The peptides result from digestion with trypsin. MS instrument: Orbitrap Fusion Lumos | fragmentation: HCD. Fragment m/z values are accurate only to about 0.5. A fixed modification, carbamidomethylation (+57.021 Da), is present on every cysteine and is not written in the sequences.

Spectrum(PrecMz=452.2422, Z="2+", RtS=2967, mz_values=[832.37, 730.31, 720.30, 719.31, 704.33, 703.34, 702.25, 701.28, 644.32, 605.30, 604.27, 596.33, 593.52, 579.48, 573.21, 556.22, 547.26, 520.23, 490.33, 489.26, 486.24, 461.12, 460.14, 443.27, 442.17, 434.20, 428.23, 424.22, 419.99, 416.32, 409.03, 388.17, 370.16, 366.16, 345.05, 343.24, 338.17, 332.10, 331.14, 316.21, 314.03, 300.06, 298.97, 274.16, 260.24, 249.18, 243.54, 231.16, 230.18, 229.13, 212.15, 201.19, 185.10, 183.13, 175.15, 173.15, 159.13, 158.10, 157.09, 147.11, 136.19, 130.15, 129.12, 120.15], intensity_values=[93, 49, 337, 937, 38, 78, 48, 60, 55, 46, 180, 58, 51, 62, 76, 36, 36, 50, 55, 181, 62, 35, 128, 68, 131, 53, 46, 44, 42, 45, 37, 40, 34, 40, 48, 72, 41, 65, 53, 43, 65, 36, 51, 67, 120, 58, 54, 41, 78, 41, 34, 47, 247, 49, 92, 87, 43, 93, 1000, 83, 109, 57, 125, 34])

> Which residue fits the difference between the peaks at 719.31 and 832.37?
Observed difference: 113.06. Matching residue: leucine or isoleucine (L/I). Residue mass: 113.08.

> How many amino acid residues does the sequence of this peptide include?
Its length is 8 residues.

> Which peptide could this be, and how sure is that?
ALDDTQIK 99%

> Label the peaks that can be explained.
- 129.12: y1-H2O
- 147.11: y1
- 157.09: a2
- 185.10: b2
- 260.24: y2
- 388.17: y3
- 489.26: y4
- 490.33: y4 isotope
- 604.27: y5
- 605.30: y5 isotope
- 644.32: b6
- 701.28: y6-H2O
- 719.31: y6
- 720.30: y6 isotope
- 832.37: y7

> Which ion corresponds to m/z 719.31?
That peak, m/z 719.31, is y6: the last 6 residues (DDTQIK), charge 1+.